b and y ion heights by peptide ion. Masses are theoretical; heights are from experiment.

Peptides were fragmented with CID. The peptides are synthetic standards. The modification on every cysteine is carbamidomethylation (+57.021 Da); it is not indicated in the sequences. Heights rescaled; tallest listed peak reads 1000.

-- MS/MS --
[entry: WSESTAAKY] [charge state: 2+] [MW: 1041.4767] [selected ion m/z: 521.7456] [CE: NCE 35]
182.081 551 [y1]
226.629 1 [y4²⁺]
274.119 361 [b2]
310.176 623 [y2]
381.213 342 [y3]
385.190 221 [y7²⁺]
403.161 85 [b3]
431.209 163 [b8²⁺]
452.250 350 [y4]
490.193 151 [b4]
553.298 221 [y5]
591.241 32 [b5]
640.330 484 [y6]
662.278 76 [b6]
733.315 270 [b7]
769.373 1000 [y7]
856.405 430 [y8]
861.410 484 [b8]

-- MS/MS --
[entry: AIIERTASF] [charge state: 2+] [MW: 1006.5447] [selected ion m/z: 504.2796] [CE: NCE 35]
166.086 127 [y1]
185.128 39 [b2]
253.118 85 [y2]
291.156 1 [y5²⁺]
292.182 2 [b5²⁺]
298.213 20 [b3]
324.155 3 [y3]
355.677 233 [y6²⁺]
378.224 11 [b7²⁺]
412.219 1000 [y7²⁺]
421.740 100 [b8²⁺]
425.203 13 [y4]
427.255 18 [b4]
468.761 5 [y8²⁺]
581.304 30 [y5]
583.356 11 [b5]
684.404 12 [b6]
710.347 206 [y6]
755.441 109 [b7]
823.431 142 [y7]
842.473 134 [b8]

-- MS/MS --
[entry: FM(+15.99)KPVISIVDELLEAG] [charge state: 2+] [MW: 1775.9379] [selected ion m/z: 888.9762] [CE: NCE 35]
276.119 46 [y3]
295.111 53 [b2]
389.203 62 [y4]
423.206 136 [b3]
466.767 6 [b8²⁺]
502.287 43 [y5]
516.302 7 [b9²⁺]
520.259 13 [b4]
573.815 30 [b10²⁺]
619.327 226 [b5]
631.330 82 [y6]
638.336 125 [b11²⁺]
694.878 196 [b12²⁺]
732.411 763 [b6]
746.357 94 [y7]
751.420 268 [b13²⁺]
815.942 805 [b14²⁺]
819.443 396 [b7]
845.425 147 [y8]
851.460 1000 [b15²⁺]
932.527 438 [b8]
958.509 46 [y9]
1031.596 384 [b9]
1045.541 187 [y10]
1146.623 208 [b10]
1158.625 81 [y11]
1257.694 25 [y12]
1275.665 173 [b11]
1354.746 98 [y13]
1388.749 374 [b12]
1482.841 85 [y14]
1501.833 349 [b13]
1629.877 1 [y15]
1630.876 7 [b14]